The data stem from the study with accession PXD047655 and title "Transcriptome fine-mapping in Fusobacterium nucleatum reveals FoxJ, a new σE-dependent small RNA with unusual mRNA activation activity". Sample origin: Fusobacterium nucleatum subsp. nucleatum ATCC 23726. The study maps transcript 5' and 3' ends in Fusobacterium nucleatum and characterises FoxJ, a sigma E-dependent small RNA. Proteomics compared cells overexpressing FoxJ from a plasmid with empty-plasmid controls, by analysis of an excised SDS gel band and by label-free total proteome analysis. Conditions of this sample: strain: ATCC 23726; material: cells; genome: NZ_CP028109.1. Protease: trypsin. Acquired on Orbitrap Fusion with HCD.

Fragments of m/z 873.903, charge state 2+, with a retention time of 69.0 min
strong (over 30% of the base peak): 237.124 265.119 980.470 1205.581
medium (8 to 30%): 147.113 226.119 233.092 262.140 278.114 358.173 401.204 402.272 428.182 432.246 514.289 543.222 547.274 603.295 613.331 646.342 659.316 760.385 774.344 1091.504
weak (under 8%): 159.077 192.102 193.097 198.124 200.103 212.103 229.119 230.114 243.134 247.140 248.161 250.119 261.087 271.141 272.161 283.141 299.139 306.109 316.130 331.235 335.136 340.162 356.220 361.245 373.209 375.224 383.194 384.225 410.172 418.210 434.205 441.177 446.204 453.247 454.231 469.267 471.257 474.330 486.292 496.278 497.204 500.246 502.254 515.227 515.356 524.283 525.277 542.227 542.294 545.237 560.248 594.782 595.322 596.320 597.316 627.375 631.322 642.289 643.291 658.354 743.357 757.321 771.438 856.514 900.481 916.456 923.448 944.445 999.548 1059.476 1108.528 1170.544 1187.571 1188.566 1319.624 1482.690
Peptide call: TYYNPQGYNVDGLDK
Conf.: 99%
Formula: C78H111N19O27 | Monoisotopic mass: 1745.7897 Da | Share of listed intensity explained: 61% | Bonds covered: 13 of 14 | From protein: Uncharacterized protein (HMPREF0397_0701, D5RBW6) | Residues: 726-740 | Protein's organism: Fusobacterium nucleatum
Annotation: 147.113 (y1) | 198.124 (int. PQ-CO) | 212.103 (int. NP) | 226.119 (int. PQ) | 229.119 (int. LD) | 237.124 (a2) | 250.119 (int. YN-CO) | 262.140 (y2) | 265.119 (b2) | 278.114 (int. YN) | 283.141 (int. PQG) | 335.136 (int. GYN) | 340.162 (int. NPQ) | 375.224 (y3) | 410.172 (b3-H2O) | 428.182 (b3) | 432.246 (y4) | 434.205 (int. GYNV) | 441.177 (int. YYN) | 446.204 (int. PQGY) | 542.227 (b4) | 547.274 (y5) | 560.248 (int. PQGYN) | 594.782 (y11-NH3²⁺) | 603.295 (y11²⁺) | 646.342 (y6) | 659.316 (int. PQGYNV) | 743.357 (y7-NH3) | 760.385 (y7) | 923.448 (y8) | 980.470 (y9) | 1091.504 (y10-NH3) | 1108.528 (y10) | 1187.571 (y11-H2O) | 1188.566 (y11-NH3) | 1205.581 (y11) | 1319.624 (y12) | 1482.690 (y13)